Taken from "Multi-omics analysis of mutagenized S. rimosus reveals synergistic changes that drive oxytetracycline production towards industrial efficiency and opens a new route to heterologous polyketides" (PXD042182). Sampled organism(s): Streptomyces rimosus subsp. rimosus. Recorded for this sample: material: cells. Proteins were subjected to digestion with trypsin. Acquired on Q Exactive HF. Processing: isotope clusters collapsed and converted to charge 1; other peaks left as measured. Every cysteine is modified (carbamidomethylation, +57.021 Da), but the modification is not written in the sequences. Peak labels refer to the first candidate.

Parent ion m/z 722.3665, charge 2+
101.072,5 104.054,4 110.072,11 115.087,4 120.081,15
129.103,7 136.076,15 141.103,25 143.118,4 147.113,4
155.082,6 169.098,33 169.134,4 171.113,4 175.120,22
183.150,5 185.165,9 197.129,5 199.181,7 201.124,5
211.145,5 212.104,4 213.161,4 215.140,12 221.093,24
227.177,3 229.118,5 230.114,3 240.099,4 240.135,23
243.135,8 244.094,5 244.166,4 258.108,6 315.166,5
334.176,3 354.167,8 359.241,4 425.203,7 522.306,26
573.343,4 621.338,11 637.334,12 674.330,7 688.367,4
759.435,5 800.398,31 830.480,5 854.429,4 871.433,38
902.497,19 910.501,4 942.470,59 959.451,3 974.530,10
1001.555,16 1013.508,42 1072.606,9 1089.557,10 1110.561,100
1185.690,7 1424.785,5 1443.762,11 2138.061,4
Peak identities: {"175.120": "y1 +R", "522.306": "y4 +TFV", "637.334": "y5 +D", "800.398": "y6 +Y", "871.433": "y7 +A", "942.470": "y8 +A", "1013.508": "y9 +A", "1110.561": "y10 +P", "221.093": "b2 +YG", "334.176": "b3 +L", "141.103": "internal PA-28", "143.118": "internal GL-28", "169.098": "internal PA", "171.113": "internal GL", "183.150": "internal LP-28", "211.145": "internal LP", "240.135": "internal PAA", "120.081": "F immonium", "136.076": "Y immonium"}
Candidate: YGLPAAAYDTFVR
Confidence: 99%
Not ruled out: nothing close
Elemental formula: C68H98N16O19
Calculated mass: 1442.7194 Da
Mass error: -0.7 ppm
Matched intensity: 62%
Bonds covered: 9 of 12
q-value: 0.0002
Source protein: Phosphotransferase enzyme family protein (SRIMR7_08490, A0ABY3YVW7)
Position in protein: 224-236
Organism: Streptomyces rimosus
Neutral mass: 1442.718 Da
Stretches of unproven order: Y1-G2, T10-V12